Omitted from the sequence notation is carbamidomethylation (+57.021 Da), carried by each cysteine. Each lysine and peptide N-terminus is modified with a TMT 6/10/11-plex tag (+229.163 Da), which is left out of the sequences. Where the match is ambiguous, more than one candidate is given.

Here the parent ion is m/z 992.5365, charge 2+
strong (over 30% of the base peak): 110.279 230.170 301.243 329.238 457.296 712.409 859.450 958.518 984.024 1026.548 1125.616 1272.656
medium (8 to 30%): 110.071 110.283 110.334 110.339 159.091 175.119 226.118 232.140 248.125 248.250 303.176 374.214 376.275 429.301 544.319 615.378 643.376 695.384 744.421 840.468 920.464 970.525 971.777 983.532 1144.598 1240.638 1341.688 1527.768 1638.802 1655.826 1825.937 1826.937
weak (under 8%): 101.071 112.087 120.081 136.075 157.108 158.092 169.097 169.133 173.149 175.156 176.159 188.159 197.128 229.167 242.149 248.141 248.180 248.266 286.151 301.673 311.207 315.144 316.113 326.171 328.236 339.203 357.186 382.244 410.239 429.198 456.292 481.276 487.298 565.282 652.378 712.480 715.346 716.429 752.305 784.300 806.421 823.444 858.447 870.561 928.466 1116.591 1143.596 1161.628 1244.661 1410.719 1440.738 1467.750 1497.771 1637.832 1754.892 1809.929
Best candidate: VQWTDVWQPAGIAAGR
How sure: 0.99
Lower-ranked matches: none
Precursor mass error: +2.8 ppm
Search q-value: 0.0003
Source protein: YhaN AAA domain-containing protein (E8L03_10990, A0ABX6NFP3)
Protein positions: 859-874
Taxon: Oceanidesulfovibrio marinus
Precursor neutral mass: 1983.058 Da
Residues the ladder does not order: P9-A10
Fragment assignments:
175.119	y1 +R
232.140	y2 +G
303.176	y3 +A
374.214	y4 +A
487.298	y5 +I
544.319	y6 +G
712.409	y8 +PA
840.468	y9 +Q
1026.548	y10 +W
1125.616	y11 +V
1240.638	y12 +D
1341.688	y13 +T
1527.768	y14 +W
1655.826	y15 +Q
329.238	b1 +V
457.296	b2 +Q
643.376	b3 +W
744.421	b4 +T
859.450	b5 +D
958.518	b6 +V
1144.598	b7 +W
1272.656	b8 +Q
1440.738	b10 +PA
1497.771	b11 +G
157.108	y1-H2O
158.092	y1-NH3
286.151	y3-NH3
357.186	y4-NH3
695.384	y8-NH3
823.444	y9-NH3
1638.802	y15-NH3
301.243	a1
429.301	a2
615.378	a3
716.429	a4
1244.661	a8
983.532	prec-H2O++
984.024	prec-NH3++
169.097	internal-PA
226.118	internal-QP
242.149	internal-AGI
315.144	internal-QW
339.203	internal-PAGI
410.239	internal-PAGIA
481.276	internal-PAGIAA
101.071	Q immonium
112.087	R-NH3 immonium
159.091	W immonium
230.170	cleaved tag

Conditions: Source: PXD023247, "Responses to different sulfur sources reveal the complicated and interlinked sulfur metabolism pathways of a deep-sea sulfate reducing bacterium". Species: Oceanidesulfovibrio marinus. Recorded for this sample: run type: fraction series; strain: CS1; material: cells. The proteins had been digested by trypsin. Fragment spectra were generated by HCD and measured on Q Exactive Plus.